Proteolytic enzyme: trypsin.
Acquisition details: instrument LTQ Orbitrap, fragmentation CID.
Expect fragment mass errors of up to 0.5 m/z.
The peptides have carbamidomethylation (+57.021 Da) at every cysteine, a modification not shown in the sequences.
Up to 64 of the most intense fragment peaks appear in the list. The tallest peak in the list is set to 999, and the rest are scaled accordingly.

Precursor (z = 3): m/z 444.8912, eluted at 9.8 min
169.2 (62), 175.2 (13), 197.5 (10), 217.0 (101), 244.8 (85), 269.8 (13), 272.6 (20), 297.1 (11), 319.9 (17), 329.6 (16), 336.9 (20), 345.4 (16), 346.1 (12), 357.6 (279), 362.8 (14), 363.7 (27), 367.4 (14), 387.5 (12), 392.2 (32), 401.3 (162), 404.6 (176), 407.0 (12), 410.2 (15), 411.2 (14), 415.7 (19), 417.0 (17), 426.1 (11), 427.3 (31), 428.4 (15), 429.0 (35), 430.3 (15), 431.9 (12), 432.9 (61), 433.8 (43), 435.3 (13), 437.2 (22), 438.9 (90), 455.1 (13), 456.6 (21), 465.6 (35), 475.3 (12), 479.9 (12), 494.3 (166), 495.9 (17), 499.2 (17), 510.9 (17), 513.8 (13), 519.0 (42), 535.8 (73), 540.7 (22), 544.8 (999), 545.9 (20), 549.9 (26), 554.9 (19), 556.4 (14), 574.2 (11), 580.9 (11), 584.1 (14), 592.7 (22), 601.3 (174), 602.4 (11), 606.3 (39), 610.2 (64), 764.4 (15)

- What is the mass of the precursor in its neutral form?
  Mass (neutral) 1331.652 Da, computed as (m/z − 1.00728) × 3.

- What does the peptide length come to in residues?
  A total of 12 residues.

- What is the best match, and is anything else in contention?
  LMTGEEKPQSGR (confidence 99%)

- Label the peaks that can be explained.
  217.0  a2
272.6  y5++
336.9  y6++
357.6  y10-H2O+++
401.3  y7++
438.9  precursor-H2O+++
494.3  y9++
544.8  y10++
601.3  y11-H2O++
610.2  y11++

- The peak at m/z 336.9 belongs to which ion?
  The peak at m/z 336.9 is the ion y6++, which here means the last 6 residues (KPQSGR), charge 2+.